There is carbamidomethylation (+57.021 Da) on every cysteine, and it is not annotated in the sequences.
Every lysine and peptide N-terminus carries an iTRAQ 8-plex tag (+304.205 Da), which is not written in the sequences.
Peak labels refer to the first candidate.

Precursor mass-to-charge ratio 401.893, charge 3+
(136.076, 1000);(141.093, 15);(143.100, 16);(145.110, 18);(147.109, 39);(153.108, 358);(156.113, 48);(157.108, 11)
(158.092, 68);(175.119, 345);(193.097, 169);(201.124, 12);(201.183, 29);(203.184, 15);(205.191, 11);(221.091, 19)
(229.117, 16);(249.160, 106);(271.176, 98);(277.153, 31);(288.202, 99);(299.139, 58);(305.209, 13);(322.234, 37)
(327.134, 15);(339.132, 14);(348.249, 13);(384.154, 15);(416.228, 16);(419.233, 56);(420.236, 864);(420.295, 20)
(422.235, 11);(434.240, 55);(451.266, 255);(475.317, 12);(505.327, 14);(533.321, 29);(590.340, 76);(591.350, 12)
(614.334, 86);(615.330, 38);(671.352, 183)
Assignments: {"y1 +R": 175.119, "y2 +L": 288.202, "y3 +Y": 451.266, "y4 +Y": 614.334, "y5 +G": 671.352, "b1 +D": 420.236, "b2 +I": 533.321, "b3 +G": 590.340, "y1-H2O": 157.108, "y1-NH3": 158.092, "y2-NH3": 271.176, "y3-NH3": 434.240, "a2": 505.327, "internal GY-CO": 193.097, "internal GY": 221.091, "internal YL-CO": 249.160, "internal YL": 277.153, "internal YY-CO": 299.139, "internal YY": 327.134, "internal GYY": 384.154, "Y immonium": 136.076}
Match: DIGYYLR
Chance of being right: 95%
Elemental formula: C49[13C]7H86N13[15N]O15 | Monoisotopic mass: 1202.6602 Da | Intensity explained: 81% | Backbone bonds with an ion: 6 of 6

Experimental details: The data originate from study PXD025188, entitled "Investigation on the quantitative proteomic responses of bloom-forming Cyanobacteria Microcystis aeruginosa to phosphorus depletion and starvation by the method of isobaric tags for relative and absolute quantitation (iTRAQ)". The material is from Microcystis aeruginosa. The sample: strain: FACHB-905; material: cells; medium: BG-11 with varied phosphorus; time: 7 days; mixed conditions: phosphorus 5.4 mg/L (2 replicates), 0.054 mg/L (3 replicates), 0 mg/L (3 replicates); fraction: SCX fraction 6. Proteolysis: trypsin. Run on Q Exactive HF, fragmented with HCD.